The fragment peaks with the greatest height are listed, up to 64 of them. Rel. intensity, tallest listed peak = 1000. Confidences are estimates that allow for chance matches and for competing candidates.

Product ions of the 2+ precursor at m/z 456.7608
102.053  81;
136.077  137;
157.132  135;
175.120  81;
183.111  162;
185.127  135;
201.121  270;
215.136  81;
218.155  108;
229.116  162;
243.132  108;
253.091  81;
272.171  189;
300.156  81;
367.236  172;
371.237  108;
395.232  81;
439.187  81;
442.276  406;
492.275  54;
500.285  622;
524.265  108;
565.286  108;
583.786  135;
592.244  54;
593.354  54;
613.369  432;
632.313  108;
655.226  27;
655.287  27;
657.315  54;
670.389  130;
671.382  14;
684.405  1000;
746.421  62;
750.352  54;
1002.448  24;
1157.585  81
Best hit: EVAIEVPR
Probability: 0.99
Precursor error: -0.6 ppm | Explained intensity: 60% | Bond coverage: 6 of 7 | Taxon: Cicer arietinum | Measured neutral mass: 911.507 Da | Order not fixed by the main ion series: E1-V2
Ions assigned: y1 (175.120), y2 (272.171), y3 (371.237), y4 (500.285), y5 (613.369), y6 (684.405), b2 (229.116), b3 (300.156), b4-H2O (395.232), b5-H2O (524.265), a1 (102.053), a2 (201.121), internal AI-CO (157.132), internal AI (185.127)

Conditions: Source organism: Cicer arietinum. Conditions of this sample: material: seed; extract: TiO2 phosphopeptide enrichment. Digest: trypsin. Run on TripleTOF 6600.